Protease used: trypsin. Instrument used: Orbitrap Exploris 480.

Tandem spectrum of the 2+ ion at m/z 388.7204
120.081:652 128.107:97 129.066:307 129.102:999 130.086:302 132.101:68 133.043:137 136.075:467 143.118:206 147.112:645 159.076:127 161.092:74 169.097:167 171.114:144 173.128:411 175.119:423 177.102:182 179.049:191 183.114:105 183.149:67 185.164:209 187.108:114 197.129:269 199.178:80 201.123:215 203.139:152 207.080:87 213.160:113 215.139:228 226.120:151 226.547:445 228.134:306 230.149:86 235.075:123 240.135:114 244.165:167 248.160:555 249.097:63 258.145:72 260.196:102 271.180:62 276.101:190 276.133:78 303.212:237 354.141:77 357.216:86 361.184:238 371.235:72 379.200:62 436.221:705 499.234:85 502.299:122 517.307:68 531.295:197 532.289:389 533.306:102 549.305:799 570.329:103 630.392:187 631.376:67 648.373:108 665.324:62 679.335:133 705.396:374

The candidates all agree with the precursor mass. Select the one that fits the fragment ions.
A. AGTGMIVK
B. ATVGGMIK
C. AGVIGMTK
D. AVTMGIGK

C (AGVIGMTK).

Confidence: 0.99
Peak assignments: 129.066 -> b2 | 129.102 -> y1-H2O | 130.086 -> y1-NH3 | 147.112 -> y1 | 228.134 -> b3 | 230.149 -> y2-H2O | 248.160 -> y2 | 379.200 -> y3 | 436.221 -> y4 | 531.295 -> y5-H2O | 549.305 -> y5 | 648.373 -> y6 | 705.396 -> y7